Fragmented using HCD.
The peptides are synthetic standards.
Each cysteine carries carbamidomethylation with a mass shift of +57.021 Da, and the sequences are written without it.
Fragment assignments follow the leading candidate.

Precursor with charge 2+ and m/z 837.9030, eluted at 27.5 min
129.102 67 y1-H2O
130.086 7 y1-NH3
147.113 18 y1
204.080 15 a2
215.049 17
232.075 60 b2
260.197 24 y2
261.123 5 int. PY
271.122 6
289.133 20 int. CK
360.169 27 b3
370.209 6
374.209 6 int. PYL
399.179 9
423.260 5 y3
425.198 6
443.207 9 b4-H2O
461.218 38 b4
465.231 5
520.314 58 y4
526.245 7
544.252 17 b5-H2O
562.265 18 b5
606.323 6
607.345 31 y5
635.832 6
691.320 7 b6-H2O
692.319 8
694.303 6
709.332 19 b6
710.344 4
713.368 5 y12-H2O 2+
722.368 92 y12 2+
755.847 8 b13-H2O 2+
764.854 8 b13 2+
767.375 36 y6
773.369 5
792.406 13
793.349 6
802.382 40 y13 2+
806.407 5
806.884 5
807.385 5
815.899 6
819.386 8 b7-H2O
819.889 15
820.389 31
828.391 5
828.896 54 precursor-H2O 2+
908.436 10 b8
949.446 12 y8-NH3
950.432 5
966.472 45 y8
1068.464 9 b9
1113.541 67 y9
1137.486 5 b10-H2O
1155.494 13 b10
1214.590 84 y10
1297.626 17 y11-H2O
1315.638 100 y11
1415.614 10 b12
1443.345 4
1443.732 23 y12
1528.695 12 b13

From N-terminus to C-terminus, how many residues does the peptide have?
14 residues in total.

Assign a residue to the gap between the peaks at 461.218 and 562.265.
The step is 101.047; threonine (T) has residue mass 101.048 and matches it.

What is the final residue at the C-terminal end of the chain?
Residue: lysine (K).

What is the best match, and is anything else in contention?
1. ACKTTFQACSPYLK (99%)

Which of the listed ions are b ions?
b2, b3, b4, b5, b6, b8, b9, b10, b12 and b13.

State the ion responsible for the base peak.
m/z 1315.638, ion y11, the last 11 residues (TTFQACSPYLK), charge 1+.

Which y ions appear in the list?
y1, y2, y3, y4, y5, y6, y8, y9, y10, y11, y12 and y13.